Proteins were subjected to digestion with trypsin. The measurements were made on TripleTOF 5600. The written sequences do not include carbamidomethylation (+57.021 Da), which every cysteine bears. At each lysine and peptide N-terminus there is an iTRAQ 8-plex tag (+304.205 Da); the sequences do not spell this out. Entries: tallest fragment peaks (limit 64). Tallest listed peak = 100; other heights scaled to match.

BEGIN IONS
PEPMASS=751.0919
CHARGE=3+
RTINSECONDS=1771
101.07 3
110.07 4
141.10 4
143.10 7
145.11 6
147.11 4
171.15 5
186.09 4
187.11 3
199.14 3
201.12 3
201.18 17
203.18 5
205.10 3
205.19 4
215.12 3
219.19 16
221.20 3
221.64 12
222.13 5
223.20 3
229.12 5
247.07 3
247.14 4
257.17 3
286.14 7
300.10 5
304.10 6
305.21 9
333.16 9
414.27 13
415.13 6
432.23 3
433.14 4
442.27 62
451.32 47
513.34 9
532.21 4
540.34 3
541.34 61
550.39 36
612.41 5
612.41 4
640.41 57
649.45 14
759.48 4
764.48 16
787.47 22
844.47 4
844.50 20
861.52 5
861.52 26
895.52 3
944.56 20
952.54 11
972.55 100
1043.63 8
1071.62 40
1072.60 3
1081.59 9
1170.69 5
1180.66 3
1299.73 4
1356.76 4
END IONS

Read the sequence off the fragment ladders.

The neutral mass is 2250.254 Da for the 3+ precursor at m/z 751.0919.

Stepping through the y ions from the C-terminus, beginning from water plus a proton (19.018):
y1 451.32: +432.30 = K(+304.21)
y2 550.39: +99.07 = V
y3 649.45: +99.06 = V
y4 764.48: +115.03 = D
y5 895.52: +131.04 = M
y6 952.54: +57.02 = G
y7 1081.59: +129.05 = E
y8 1180.66: +99.07 = V
Subtracting the last y ion from MH+: 1070.60 = residues not identified by this step

Take a proton (1.007) as the start and read the b series from the N-terminus:
b1 442.27: +441.26 = H with the terminal +304.21
b2 541.34: +99.07 = V
b3 640.41: +99.07 = V
b4 787.47: +147.06 = F
b5 844.50: +57.03 = G
b6 972.55: +128.05 = Q
b7 1071.62: +99.07 = V
b8 1170.69: +99.07 = V
b9 1299.73: +129.04 = E
b10 1356.76: +57.03 = G

Calculated mass 2250.266 Da; matched peptide HVVFGQVVEGMDVVK.

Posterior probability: 99%
Matched peaks: 451.32 y1, 550.39 y2, 649.45 y3, 764.48 y4, 895.52 y5, 952.54 y6, 1081.59 y7, 1180.66 y8, 442.27 b1, 221.64 b1^2, 541.34 b2, 640.41 b3, 787.47 b4, 844.50 b5, 972.55 b6, 1071.62 b7, 1170.69 b8, 1299.73 b9, 1356.76 b10, 414.27 a1, 513.34 a2, 612.41 a3, 759.48 a4, 944.56 a6, 1043.63 a7, 171.15 internal VV-28, 186.09 internal GQ, 199.14 internal VV, 201.12 internal VE-28, 205.10 internal FG, 229.12 internal VE, 247.07 internal MD, 247.14 internal VF, 333.16 internal FGQ, 432.23 internal VFGQ, 110.07 imm(H), 305.21 intact tag